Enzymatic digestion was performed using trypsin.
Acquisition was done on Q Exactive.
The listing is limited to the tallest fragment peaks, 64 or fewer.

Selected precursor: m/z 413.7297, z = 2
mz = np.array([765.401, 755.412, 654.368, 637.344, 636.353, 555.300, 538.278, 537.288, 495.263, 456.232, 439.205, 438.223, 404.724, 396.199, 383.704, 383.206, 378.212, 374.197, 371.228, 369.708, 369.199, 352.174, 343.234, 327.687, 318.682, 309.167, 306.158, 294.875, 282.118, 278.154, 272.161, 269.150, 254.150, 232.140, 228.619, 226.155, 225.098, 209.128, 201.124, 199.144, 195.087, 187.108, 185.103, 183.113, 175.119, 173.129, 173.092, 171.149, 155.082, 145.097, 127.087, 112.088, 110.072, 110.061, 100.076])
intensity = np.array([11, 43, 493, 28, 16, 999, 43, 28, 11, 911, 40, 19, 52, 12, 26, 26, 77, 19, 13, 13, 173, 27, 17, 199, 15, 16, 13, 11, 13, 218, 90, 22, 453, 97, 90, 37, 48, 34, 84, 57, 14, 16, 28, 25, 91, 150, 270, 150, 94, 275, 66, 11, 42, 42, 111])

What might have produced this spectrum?
* ATVVSHGR (99%)

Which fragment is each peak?
110.07: imm. H; 112.09: imm. R-17; 145.10: a2; 155.08: b2-18; 171.15: internal VV-28; 173.09: b2; 173.13: internal TV-28; 175.12: y1; 183.11: internal TV-18; 187.11: internal VS; 195.09: internal HG; 199.14: internal VV; 201.12: internal TV; 225.10: internal SH; 228.62: y4^2; 232.14: y2; 254.15: b3-18; 269.15: y5-18^2; 272.16: b3; 278.15: y5^2; 282.12: internal SHG; 318.68: y6-18^2; 327.69: y6^2; 343.23: a4; 352.17: y3-17; 369.20: y3; 371.23: b4; 378.21: y7^2; 404.72: precursor-18^2; 438.22: y4-18; 439.21: y4-17; 456.23: y4; 537.29: y5-18; 538.28: y5-17; 555.30: y5; 636.35: y6-18; 637.34: y6-17; 654.37: y6; 755.41: y7

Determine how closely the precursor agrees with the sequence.
That is an error of -1.0 ppm, since the calculated m/z is 413.7301.

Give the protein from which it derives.
Large ribosomal subunit protein bL21 (rplU, Q2SZG2, Burkholderia thailandensis), residues 61 to 68.